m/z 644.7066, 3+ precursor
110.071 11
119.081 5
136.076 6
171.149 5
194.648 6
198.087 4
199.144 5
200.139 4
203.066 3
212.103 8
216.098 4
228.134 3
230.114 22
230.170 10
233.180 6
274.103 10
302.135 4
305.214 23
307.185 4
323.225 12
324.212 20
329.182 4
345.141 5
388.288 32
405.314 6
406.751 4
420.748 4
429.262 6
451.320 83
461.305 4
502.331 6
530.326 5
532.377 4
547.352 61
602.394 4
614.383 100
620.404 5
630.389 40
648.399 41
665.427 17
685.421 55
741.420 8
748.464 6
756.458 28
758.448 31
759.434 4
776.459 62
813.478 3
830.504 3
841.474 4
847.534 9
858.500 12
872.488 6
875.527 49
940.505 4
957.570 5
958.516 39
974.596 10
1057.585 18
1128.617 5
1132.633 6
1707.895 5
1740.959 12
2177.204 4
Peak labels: y1+ +K[TMTpro] = 451.32, y2+ +Y = 614.38, y3+ +A = 685.42, y4+ +A = 756.46, y6+ +SD = 958.52, y7+ +V = 1057.59, b2+ +K[TMTpro]N = 547.35, b3+ +T = 648.40, b4+ +Q = 776.46, b5+ +V = 875.53, b6+ +V = 974.60, y6-H2O+ = 940.51, b2-NH3+ = 530.33, b3-H2O+ = 630.39, b4-H2O+ = 758.45, b4-NH3+ = 759.43, b5-NH3+ = 858.50, b5-H2O++ = 429.26, b6-NH3+ = 957.57, a1+ = 405.31, a3+ = 620.40, a4+ = 748.46, a5+ = 847.53, int VV-CO = 171.15, int NT-H2O = 198.09, int VV = 199.14, int QV-CO = 200.14, int SD = 203.07, int TQ-H2O = 212.10, int NT = 216.10, int QV = 228.13, int TQ = 230.11, int SDA = 274.10, int VSD = 302.14, int TQV = 329.18, int SDAA = 345.14, immonium Y = 136.08, tag ion = 305.21
Best match: K[TMTpro]NTQVVSDAAYK[TMTpro]
Match confidence: probable
Other contenders: [TMTpro]-KNTQVVSDAAYK[TMTpro], outside chance
Positional isomers that this scan does not fully resolve.
PTMs: a TMTpro tag on K1 and a TMTpro tag on K12
Formula: C73[13C]14H144N18[15N]4O26
Calculated monoisotopic mass: 1931.0973 Da
Mass error: +0.3 ppm
Explained intensity: 79%
Bond coverage: 9 of 11
Protein: Nebulette (Nebl, D4A164)
Protein positions: 810-821
Protein's organism: Rattus norvegicus
Precursor neutral mass: 1931.098 Da
Residues the ladder does not order: K1-N2, S7-D8

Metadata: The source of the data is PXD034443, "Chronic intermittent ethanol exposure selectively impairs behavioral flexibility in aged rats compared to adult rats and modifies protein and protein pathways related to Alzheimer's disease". Biological source: Rattus norvegicus. Sample conditions: material: hippocampus; time: aged (70 weeks old at start); tmt mix: ethanol gavage and water gavage rats; fraction: 24. Proteolysis: trypsin. The peptides were measured on Q Exactive HF.